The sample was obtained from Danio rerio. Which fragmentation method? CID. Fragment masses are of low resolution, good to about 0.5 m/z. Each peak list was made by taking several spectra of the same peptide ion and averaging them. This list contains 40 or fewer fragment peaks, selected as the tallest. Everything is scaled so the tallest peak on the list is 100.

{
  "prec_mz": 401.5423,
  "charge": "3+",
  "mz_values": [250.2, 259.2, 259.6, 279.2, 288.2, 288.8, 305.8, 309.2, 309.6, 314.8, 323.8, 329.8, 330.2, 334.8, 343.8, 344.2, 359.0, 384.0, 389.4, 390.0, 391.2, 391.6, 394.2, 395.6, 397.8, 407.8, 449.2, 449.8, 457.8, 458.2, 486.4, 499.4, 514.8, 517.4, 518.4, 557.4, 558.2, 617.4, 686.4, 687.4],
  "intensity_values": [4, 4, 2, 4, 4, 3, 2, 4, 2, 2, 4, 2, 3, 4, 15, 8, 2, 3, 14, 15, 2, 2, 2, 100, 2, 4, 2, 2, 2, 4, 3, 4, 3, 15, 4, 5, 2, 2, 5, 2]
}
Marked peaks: 288.2 (y2 +LR); 389.4 (y3 +T); 517.4 (y4 +Q); 323.8 (y5++ +E); 486.4 (b4); 557.4 (b5 +A); 279.2 (b5++); 686.4 (b6 +E); 343.8 (b6++); 407.8 (b7++ +Q); 514.8 (b9++ +TL); 499.4 (y4-H2O); 395.6 (p-H2O+++); 518.4 (y4 isotope); 687.4 (b6 isotope)
Interpretation: AREEAEQTLR
Confidence in the match: near certain
PTMs: none
Formula: C48H83N17O19
Bonds covered: 6 of 9
Residues the ladder does not order: A1-E4